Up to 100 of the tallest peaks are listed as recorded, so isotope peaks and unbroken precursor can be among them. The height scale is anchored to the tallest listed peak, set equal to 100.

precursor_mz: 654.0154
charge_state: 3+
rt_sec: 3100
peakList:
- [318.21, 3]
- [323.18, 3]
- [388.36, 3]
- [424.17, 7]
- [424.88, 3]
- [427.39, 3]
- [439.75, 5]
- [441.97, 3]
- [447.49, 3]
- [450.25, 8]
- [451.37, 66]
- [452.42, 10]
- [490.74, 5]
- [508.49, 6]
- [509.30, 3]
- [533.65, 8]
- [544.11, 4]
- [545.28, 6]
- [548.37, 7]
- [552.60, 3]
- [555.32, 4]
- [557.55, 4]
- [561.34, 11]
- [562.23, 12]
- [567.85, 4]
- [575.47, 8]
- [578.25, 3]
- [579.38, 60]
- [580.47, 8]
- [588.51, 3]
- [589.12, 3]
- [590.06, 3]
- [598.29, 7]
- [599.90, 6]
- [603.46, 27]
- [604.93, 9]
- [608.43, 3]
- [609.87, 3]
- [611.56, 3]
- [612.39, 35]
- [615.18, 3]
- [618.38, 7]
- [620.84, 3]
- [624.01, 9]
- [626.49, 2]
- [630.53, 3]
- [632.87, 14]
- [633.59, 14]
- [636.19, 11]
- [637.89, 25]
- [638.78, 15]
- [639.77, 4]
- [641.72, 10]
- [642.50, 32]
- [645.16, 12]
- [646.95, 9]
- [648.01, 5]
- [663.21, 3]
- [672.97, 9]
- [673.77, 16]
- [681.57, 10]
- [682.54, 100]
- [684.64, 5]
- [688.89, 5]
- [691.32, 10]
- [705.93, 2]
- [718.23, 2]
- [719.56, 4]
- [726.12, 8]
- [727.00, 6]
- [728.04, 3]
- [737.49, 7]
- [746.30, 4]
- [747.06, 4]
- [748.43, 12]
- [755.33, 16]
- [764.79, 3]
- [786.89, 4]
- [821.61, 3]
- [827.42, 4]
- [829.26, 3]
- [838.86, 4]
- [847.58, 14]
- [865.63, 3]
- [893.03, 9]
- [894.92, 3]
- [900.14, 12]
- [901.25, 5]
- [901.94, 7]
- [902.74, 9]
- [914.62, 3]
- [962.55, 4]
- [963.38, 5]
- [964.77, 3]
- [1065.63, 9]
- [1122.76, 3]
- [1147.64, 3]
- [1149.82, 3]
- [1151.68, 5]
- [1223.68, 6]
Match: (+304.21)-SDGALVDCGTSAQK(+304.21), near certain, 99%
Molecular formula: C69[13C]14H140N18[15N]4O29S
Precursor mass error: +0.8 ppm
Explained intensity: 47%
Protein: Sepiapterin reductase (Spr, Q64105)
Location: 228-241
Taxon: Mus musculus
Precursor neutral mass: 1959.024 Da
Interpreted peaks: {"451.37": "y1", "579.38": "y2", "737.49": "y4", "748.43": "b5", "847.58": "b6", "962.55": "b7", "1065.63": "b8", "533.65": "b8^2", "1223.68": "b10", "612.39": "b10^2", "691.32": "b12^2", "755.33": "b13^2", "561.34": "y2-H2O", "603.46": "b10-H2O^2", "646.95": "b11-H2O^2", "682.54": "b12-H2O^2", "562.23": "b9^2 or y2-NH3", "452.42": "y1+i", "580.47": "y2+i"}

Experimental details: Source organism: Mus musculus. Recorded for this sample: material: liver; mixed channels: liver from 8 mouse strains (129S1/SvImJ, A/J, C57BL/6J, CAST/EiJ, NOD/ShiLtJ, NZO/HlLtJ, PWK/PhJ, WSB/EiJ). Cleavage enzyme: trypsin. Spectra were acquired by CID fragmentation; the instrument was Orbitrap Eclipse. Fragment m/z values are accurate only to about 0.5.